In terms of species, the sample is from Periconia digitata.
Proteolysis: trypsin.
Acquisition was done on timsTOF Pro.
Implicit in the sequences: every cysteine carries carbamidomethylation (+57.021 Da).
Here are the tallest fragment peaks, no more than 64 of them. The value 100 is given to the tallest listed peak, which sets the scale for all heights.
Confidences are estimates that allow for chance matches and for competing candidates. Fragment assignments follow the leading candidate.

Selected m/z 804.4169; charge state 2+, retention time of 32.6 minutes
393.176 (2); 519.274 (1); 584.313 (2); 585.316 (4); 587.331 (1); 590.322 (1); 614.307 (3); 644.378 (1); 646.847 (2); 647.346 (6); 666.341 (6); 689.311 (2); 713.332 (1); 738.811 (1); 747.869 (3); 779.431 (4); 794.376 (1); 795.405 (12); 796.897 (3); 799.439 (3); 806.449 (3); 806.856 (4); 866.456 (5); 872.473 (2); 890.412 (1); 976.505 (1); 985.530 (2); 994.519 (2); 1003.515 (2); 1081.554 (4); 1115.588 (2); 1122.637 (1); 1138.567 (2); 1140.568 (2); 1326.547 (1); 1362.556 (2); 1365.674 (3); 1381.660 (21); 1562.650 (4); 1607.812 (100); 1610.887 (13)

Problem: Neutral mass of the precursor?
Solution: 1606.819 Da, calculated as (m/z − 1.00728) × 2.

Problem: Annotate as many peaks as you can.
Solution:
  519.27 y5
  614.31 b7
  666.34 y6
  747.87 y15++
  779.43 y7
  795.41 precursor-H2O++
  866.46 y8
  976.51 y9-H2O
  994.52 y9
  1081.55 y10
  1138.57 y11
  1381.66 y14
  1607.81 precursor

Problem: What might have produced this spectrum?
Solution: LLGGEGSQSIFDAVSK
Chance of being right: 99%

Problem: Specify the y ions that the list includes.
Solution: y5, y6, y7, y8, y9, y10, y11, y14 and y15.

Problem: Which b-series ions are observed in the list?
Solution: b7.

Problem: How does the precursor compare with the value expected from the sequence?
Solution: That is an error of -0.6 ppm, since the calculated m/z is 804.4174.